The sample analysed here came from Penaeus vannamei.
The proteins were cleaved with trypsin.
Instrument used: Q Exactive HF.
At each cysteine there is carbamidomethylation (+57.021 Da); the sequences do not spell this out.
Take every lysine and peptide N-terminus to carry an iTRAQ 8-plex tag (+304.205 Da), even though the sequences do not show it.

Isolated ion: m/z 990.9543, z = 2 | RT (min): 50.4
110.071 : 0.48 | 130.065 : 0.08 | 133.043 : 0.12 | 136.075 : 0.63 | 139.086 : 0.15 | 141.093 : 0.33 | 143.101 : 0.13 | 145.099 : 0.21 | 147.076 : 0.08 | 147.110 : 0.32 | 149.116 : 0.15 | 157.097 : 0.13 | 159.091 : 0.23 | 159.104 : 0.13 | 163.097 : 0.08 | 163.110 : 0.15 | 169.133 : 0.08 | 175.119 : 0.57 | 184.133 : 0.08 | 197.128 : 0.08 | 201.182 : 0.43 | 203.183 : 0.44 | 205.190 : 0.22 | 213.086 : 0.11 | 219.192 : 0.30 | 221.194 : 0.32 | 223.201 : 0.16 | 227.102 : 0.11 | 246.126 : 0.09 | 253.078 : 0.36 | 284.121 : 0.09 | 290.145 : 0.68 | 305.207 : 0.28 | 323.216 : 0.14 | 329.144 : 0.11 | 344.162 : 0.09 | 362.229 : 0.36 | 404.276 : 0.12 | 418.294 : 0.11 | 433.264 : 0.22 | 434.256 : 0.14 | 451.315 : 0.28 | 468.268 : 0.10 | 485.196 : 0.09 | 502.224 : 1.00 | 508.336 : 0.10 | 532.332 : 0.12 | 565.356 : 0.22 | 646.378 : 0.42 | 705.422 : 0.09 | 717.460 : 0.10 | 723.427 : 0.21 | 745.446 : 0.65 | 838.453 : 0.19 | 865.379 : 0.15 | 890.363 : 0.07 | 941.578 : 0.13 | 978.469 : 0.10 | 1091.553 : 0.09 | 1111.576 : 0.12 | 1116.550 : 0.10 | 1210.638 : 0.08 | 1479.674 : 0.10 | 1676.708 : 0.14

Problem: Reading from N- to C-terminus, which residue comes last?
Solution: Residue: arginine (R).

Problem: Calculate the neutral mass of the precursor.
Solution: It is 1979.894 Da, since (m/z − 1.00728) × 2 gives that value.

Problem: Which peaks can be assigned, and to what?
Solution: {"y1": 175.12, "y2": 290.15, "y4": 502.22, "y7": 890.36, "b1": 362.23, "b5": 865.38, "b6": 978.47, "b7": 1091.55, "b10": 1479.67, "y4-NH3": 485.20, "immonium C(cam)": 133.04, "immonium W": 159.09}

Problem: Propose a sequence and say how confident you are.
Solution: {"GPMCDLLWSDPDDR": 0.99}

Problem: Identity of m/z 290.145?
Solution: The peak at m/z 290.145 is assigned to y2, which represents the last 2 residues (DR), charge 1+.